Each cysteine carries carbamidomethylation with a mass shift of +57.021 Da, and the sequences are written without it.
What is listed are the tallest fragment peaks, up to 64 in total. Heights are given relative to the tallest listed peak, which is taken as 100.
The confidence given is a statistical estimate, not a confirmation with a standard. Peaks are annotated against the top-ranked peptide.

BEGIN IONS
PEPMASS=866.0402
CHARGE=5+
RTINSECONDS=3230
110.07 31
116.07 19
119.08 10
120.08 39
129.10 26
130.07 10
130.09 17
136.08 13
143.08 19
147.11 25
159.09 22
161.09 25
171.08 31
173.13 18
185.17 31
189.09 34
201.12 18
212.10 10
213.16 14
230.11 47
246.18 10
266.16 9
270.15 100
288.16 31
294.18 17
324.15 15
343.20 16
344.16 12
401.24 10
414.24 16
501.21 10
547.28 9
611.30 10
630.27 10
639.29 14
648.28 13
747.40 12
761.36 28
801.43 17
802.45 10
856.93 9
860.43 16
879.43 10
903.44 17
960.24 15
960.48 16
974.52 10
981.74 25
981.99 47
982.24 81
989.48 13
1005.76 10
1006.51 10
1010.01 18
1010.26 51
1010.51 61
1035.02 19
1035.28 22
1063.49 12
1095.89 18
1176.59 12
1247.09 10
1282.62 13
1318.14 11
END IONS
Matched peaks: 110.07 -> imm(H); 120.08 -> imm(F); 136.08 -> imm(Y); 159.09 -> imm(W); 161.09 -> a_2; 171.08 -> b_2-H2O; 189.09 -> b_2; 270.15 -> b_3-H2O; 288.16 -> b_3; 401.24 -> b_4; 879.43 -> y_22+++
Match: STVLSLDWHPNNVLLAAGSCDFKCRIFSAYIKEVEER selected as M+1 0.60

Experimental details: Organism: Homo sapiens. Peptides were generated by digestion with trypsin. Note that fragmentation was by HCD.